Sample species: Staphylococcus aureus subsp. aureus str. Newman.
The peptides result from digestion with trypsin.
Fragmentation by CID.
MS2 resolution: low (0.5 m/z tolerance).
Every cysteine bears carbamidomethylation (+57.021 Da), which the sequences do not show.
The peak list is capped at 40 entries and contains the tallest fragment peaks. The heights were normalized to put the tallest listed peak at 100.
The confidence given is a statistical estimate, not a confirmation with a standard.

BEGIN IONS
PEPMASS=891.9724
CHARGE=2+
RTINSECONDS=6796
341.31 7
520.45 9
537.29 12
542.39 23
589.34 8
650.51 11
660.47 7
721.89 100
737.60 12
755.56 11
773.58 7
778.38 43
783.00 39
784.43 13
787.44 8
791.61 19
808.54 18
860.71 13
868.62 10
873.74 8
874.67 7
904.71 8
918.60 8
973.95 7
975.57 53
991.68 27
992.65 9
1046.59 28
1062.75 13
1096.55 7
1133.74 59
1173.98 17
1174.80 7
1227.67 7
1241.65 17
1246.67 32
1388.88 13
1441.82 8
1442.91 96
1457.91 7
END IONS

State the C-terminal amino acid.
That is lysine (K).

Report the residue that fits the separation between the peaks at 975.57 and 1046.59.
The observed gap, 71.02, agrees with the residue mass of alanine (A), 71.04.

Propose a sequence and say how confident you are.
LNIPVISAGMDTVTESK[Label:13C(6)15N(2)]
How sure: 99%
Competing matches: nothing close

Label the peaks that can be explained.
b3 = 341.31, b5-NH3 = 520.45, b5 = 537.29, b6 = 650.51, y14++ = 721.89, b7 = 737.60, y15++ = 778.38, y7 = 787.44, b8-NH3 = 791.61, b8 = 808.54, y8 = 918.60, y9 = 975.57, y10 = 1046.59, y11 = 1133.74, y12 = 1246.67, y14 = 1442.91